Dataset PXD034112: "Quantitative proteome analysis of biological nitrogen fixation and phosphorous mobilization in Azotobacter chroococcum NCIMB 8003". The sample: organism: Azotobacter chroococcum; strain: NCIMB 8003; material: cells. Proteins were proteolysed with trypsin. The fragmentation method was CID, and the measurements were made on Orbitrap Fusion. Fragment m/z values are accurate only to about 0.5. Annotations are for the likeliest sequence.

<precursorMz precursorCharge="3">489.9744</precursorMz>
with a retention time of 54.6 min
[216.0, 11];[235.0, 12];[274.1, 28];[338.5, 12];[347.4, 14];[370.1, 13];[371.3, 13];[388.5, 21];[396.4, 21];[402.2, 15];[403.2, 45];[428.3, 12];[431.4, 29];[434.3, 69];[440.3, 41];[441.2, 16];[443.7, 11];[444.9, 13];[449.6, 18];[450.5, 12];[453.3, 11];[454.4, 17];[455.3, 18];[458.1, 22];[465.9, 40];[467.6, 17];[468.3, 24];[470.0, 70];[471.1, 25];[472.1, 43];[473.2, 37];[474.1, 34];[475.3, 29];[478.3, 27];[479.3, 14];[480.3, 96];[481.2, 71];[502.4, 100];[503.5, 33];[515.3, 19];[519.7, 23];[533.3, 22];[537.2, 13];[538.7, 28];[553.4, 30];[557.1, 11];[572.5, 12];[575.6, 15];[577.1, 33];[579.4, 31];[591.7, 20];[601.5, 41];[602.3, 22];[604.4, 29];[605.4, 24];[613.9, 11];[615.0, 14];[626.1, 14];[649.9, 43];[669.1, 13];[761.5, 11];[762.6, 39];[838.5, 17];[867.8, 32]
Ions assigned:
| m/z | ion |
|---|---|
| 274.1 | y2 |
| 403.2 | y3 |
| 434.3 | b8++ |
| 440.3 | b4 |
| 441.2 | b4 M+1 |
| 502.4 | y4 |
| 503.5 | y4 M+1 |
| 533.3 | b10++ |
| 553.4 | b5 |
| 601.5 | y5 |
| 613.9 | y11++ |
Candidate sequences:
- LKVVLGEQVVEVR (near certain)
Modified residues: none
Calculated monoisotopic mass: 1466.8821 Da
Mass error: +13.1 ppm
Share of listed intensity explained: 25%
Bonds covered: 7 of 12
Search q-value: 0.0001
Measured neutral mass: 1466.901 Da
Residues whose order the peaks leave open: L1-K2, G6-Q8, V12-R13